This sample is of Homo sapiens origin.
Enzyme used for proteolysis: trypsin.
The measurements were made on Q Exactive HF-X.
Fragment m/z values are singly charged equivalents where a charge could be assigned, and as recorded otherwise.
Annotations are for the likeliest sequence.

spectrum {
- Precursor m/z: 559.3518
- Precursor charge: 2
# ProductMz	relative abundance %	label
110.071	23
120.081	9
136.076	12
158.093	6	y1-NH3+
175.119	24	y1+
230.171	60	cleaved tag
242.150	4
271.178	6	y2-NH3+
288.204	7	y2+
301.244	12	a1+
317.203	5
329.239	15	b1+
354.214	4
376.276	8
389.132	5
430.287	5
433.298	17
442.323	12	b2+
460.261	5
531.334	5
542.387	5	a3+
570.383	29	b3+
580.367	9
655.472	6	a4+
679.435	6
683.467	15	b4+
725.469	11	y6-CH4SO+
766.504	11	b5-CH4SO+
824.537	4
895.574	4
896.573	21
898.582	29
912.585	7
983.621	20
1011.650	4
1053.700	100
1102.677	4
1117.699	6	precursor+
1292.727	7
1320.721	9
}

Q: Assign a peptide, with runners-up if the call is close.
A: (+229.16)-VLQLM(+15.99)LR (near certain)

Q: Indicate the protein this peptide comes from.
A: DNA replication licensing factor MCM5 (MCM5, P33992), residues 711 to 717.